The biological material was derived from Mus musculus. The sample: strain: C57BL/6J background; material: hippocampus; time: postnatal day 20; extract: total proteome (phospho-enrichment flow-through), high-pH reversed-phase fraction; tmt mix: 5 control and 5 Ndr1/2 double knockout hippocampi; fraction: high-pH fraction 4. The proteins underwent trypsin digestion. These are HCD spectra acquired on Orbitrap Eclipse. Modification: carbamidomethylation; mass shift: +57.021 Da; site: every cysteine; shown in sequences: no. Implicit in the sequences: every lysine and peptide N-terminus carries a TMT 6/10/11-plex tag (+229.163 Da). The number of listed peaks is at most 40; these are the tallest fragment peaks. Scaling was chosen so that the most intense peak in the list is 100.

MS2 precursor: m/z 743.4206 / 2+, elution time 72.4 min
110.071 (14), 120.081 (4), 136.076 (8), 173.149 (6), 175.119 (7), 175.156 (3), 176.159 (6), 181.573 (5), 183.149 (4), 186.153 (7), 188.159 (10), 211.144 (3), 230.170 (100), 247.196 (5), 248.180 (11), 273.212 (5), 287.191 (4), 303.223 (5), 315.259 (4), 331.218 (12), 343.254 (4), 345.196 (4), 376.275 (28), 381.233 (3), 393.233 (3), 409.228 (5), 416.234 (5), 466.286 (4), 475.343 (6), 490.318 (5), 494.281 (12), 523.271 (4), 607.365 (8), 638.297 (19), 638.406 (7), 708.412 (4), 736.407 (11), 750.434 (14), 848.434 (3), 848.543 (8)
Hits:
#1 TYLEPYNK, high, 99%
Chemical formula: C64[13C]8H110N12[15N]2O19; Calculated monoisotopic mass: 1484.8281 Da; Precursor mass error: -1.0 ppm; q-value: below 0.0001; Taxon: Mus musculus; Residues the ladder does not order: P5-Y6
Fragment matches:
136.076  imm. Y
230.170  intact tag
303.223  a1
331.218  b1
376.275  y1
466.286  a2
490.318  y2
494.281  b2
607.365  b3
708.412  a4
736.407  b4
750.434  y4